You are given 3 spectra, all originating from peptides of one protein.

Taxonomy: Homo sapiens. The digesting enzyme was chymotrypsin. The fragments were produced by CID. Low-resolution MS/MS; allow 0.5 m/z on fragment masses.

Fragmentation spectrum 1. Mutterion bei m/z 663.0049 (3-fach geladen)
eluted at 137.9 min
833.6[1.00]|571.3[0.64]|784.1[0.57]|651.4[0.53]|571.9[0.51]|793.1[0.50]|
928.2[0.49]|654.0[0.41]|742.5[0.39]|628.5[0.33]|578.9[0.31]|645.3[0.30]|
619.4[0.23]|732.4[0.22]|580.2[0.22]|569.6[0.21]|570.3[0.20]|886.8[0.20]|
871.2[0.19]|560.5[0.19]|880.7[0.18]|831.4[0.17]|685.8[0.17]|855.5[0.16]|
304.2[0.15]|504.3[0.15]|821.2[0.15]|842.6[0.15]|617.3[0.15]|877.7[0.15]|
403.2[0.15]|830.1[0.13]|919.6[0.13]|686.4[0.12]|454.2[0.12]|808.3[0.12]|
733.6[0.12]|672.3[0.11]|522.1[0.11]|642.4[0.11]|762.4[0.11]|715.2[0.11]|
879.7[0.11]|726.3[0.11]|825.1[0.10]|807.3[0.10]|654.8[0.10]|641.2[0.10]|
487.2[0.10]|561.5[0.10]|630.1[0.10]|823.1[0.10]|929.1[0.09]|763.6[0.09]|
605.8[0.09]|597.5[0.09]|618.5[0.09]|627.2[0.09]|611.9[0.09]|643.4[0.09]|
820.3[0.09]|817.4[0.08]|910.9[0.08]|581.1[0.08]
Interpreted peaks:
ion	m/z
y3 +GNN	304.2
y4 +V	403.2
y5 +T	504.3
y6 +L	617.3
y7 +D	732.4
y8 +V	831.4
y13^2+	715.2
y15^2+ +DD	830.1
y16^2+ +I	886.8
b6	672.3
b10^2+	578.9
b11^2+ +V	628.5
b12^2+ +D	685.8
b13^2+ +L	742.5
b14^2+ +T	793.1
b15^2+ +V	842.6
b16^2+ +G	871.2
b17^2+ +N	928.2
b14-H2O^2+	784.1
b15-H2O^2+	833.6
Putative peptide: NTIDDLKDQIVDLTVGNN
Match probability: 99%

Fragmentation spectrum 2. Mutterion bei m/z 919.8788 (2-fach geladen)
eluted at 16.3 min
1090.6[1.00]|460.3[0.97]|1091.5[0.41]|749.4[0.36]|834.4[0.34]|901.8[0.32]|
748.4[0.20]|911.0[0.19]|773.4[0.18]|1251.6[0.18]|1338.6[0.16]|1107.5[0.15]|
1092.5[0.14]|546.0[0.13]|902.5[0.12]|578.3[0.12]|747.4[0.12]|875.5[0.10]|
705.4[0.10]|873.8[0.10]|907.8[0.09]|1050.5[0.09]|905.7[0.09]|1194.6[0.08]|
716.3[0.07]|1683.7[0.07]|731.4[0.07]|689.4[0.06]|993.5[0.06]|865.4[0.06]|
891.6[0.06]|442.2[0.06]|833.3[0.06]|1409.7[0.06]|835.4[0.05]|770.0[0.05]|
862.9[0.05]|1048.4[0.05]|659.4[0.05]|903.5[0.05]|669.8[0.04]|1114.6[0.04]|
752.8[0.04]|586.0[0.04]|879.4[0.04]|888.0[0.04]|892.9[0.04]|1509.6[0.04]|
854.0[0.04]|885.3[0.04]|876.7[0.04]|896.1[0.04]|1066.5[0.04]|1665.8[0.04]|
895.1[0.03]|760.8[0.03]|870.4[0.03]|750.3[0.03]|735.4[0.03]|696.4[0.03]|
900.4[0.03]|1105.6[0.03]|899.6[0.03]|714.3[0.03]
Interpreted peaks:
ion	m/z
y7	659.4
y8 +G	716.3
y9 +G	773.4
y11 +GY	993.5
y12 +G	1050.5
y13 +G	1107.5
y14 +S	1194.6
y15 +G	1251.6
y16 +S	1338.6
y16^2+	669.8
y17 +A	1409.7
y17^2+	705.4
y18^2+ +E	770.0
y19^2+ +E	834.4
y20^2+ +G	862.9
y21^2+ +G	891.6
b13	1066.5
b19	1509.6
b21 +SS	1683.7
y13-NH3	1090.6
y17-H2O^2+	696.4
b9-H2O	714.3
b12-H2O	885.3
b13-H2O	1048.4
b14-H2O	1105.6
b21-H2O	1665.8
a12	875.5
prec-H2O^2+	911.0
y13-NH3 13C	1091.5
Putative peptide: GGGEEASGSGGGYGGGSGKSSH
Match probability: 99%

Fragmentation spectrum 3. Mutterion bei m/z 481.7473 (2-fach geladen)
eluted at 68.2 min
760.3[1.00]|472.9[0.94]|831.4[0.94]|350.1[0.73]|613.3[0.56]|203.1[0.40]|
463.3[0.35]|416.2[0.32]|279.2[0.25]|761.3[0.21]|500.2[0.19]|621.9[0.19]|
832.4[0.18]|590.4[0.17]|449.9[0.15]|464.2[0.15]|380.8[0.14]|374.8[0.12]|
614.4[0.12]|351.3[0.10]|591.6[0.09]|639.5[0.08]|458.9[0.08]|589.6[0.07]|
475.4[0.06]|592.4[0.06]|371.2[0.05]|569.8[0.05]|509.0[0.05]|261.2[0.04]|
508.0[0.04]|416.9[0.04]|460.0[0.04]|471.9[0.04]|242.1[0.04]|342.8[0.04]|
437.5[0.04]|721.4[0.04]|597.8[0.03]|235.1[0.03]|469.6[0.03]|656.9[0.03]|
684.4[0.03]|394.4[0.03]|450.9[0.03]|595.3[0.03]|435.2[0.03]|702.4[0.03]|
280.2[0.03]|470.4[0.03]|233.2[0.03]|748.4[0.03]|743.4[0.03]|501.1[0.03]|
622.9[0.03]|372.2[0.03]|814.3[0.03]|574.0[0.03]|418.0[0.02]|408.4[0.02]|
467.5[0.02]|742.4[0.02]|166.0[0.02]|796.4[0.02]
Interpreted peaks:
ion	m/z
y2 +AL	203.1
y3 +M[Oxidation]	350.1
y4 +L	463.3
y6 +EE	721.4
b2 +LQ	242.1
b3 +E	371.2
b4 +E	500.2
b5 +L	613.3
b6 +M[Oxidation]	760.3
b7 +A	831.4
b5-H2O	595.3
b6-H2O	742.4
b6-NH3	743.4
b7-NH3	814.3
prec-H2O^2+	472.9
y3 13C	351.3
y4 13C	464.2
b4 13C	501.1
b5 13C	614.4
b6 13C	761.3
Putative peptide: LQEELM[Oxidation]AL
Match probability: 99%

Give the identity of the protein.
Keratin, type I cytoskeletal 9 (KRT9, P35527).

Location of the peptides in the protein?
NTIDDLKDQIVDLTVGNN (206-223), LQEELMAL (281-288), GGGEEASGSGGGYGGGSGKSSH (601-622).

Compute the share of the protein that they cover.
They cover 48 of 623 residues (8%).